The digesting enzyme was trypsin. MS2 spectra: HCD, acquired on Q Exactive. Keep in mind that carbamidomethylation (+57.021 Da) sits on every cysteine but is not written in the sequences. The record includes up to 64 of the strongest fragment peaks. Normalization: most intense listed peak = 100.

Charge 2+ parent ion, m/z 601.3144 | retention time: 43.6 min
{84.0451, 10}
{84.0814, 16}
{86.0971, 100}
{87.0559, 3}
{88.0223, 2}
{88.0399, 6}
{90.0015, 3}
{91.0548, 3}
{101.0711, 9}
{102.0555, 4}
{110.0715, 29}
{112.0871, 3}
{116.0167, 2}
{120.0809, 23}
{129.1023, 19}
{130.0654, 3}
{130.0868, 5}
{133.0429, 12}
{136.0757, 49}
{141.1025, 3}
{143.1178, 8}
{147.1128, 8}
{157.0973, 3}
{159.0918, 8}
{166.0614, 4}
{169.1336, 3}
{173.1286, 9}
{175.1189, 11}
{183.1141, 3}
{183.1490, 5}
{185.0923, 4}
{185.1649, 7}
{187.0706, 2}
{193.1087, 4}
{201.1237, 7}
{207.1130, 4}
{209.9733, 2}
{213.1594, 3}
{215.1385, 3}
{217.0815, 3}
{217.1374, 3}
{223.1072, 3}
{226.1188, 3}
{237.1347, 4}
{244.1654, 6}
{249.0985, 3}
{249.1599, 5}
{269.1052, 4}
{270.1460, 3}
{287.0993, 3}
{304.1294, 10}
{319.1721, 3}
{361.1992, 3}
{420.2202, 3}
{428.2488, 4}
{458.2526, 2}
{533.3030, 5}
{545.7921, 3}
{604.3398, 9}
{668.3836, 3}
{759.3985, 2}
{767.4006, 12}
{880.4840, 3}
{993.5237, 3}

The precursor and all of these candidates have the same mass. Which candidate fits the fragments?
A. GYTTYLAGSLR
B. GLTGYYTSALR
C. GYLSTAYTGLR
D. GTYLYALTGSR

Answer D: GTYLYALTGSR. Matched b and y ions: 2 for A, 1 for B, 1 for C and 7 for D.

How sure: confident
Peak assignments:
m/z 175.1189: y1
m/z 319.1721: y3
m/z 420.2202: y4
m/z 533.3030: y5
m/z 604.3398: y6
m/z 767.4006: y7
m/z 880.4840: y8
m/z 304.1294: b3-H2O
m/z 215.1385: internal LT
m/z 86.0971: immonium L/I
m/z 112.0871: immonium R-NH3
m/z 136.0757: immonium Y